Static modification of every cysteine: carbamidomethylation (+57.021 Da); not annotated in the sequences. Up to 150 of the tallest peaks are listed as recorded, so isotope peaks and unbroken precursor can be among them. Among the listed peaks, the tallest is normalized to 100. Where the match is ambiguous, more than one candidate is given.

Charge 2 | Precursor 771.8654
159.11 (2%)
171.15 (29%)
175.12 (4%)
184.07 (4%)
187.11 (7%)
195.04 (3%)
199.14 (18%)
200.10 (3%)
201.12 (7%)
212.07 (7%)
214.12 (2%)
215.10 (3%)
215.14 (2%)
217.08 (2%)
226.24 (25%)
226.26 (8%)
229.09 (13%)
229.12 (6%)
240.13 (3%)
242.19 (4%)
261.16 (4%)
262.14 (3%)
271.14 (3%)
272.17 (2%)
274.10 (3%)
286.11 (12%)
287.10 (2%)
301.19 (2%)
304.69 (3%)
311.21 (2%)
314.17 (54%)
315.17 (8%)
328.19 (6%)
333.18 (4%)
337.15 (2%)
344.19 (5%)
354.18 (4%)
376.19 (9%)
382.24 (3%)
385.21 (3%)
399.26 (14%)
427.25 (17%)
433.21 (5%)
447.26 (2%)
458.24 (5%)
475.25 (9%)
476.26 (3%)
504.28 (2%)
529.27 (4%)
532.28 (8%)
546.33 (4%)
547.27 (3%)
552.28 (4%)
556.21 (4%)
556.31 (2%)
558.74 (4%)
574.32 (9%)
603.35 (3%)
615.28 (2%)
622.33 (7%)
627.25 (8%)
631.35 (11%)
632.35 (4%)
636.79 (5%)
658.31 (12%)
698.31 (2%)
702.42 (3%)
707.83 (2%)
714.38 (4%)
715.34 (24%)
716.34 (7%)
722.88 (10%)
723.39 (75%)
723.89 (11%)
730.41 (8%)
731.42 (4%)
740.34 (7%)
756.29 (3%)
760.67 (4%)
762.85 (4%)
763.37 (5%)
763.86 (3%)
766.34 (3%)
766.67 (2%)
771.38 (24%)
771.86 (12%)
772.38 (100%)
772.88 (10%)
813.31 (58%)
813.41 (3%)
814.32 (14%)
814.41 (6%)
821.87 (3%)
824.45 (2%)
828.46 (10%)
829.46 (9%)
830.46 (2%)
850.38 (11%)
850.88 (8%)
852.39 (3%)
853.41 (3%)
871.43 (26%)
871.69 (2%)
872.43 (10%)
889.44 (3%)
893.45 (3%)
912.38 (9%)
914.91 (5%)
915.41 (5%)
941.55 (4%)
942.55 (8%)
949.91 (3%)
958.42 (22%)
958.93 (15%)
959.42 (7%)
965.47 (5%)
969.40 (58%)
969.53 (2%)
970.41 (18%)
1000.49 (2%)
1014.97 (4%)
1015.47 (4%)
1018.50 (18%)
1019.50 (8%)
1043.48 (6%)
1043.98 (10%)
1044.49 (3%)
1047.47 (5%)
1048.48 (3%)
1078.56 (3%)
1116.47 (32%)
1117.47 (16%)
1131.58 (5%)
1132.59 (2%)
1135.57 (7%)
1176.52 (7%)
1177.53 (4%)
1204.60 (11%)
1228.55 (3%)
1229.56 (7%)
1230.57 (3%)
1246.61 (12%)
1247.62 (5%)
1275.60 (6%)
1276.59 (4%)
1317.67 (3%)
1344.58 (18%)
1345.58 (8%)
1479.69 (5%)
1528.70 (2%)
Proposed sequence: VVDLFGVGEANS[+79.9663]QK
Certainty: 0.99
Modified residues: phosphorylation on S12
Mass error: +2.3 ppm
Backbone bonds with an ion: 9 of 13
Explained peaks: 556.21: y4 | 627.25: y5 | 756.29: y6 | 813.31: y7 | 912.38: y8 | 969.40: y9 | 1116.47: y10 | 558.74: y10++ | 1229.56: y11 | 615.28: y11++ | 1344.58: y12 | 199.14: b2 | 314.17: b3 | 427.25: b4 | 574.32: b5 | 631.35: b6 | 730.41: b7 | 344.19: y3-H3PO4 | 458.24: y4-H3PO4 | 529.27: y5-H3PO4 | 658.31: y6-H3PO4 | 715.34: y7-H3PO4 | 814.41: y8-H3PO4 | 871.43: y9-H3PO4 | 1018.50: y10-H3PO4 | 1131.58: y11-H3PO4 | 1246.61: y12-H3PO4 | 556.31: b5-H2O | 171.15: a2 | 399.26: a4 | 546.33: a5 | 603.35: a6 | 702.42: a7 | 722.88: prec-H3PO4++ | 762.85: prec-H2O++ | 771.86: prec++ | 187.11: internal-VD-CO | 201.12: internal-DL-CO | 214.12: internal-GVG | 215.10: internal-VD | 229.12: internal-DL | 261.16: internal-LF | 328.19: internal-VDL | 376.19: internal-DLF | 433.21: internal-DLFG | 475.25: internal-VDLF | 476.26: internal-VDLF isotope | 632.35: b6 isotope | 716.34: y7-H3PO4 isotope | 731.42: b7 isotope | 814.32: y7 isotope | 872.43: y9-H3PO4 isotope | 970.41: y9 isotope | 1019.50: y10-H3PO4 isotope | 1117.47: y10 isotope | 1132.59: y11-H3PO4 isotope | 1230.57: y11 isotope | 1247.62: y12-H3PO4 isotope | 1345.58: y12 isotope

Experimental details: Organism(s): Arabidopsis thaliana. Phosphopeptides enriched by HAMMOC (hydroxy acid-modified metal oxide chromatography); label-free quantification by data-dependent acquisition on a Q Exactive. The sample: strain: Col-0; genotype: wild type; material: root; treatment: abscisic acid (ABA); dose: 50 µM; time: 0 min; extract: phosphopeptide enrichment (HAMMOC). Proteolysis was carried out with trypsin. Fragmentation was carried out by HCD, with Q Exactive as the instrument.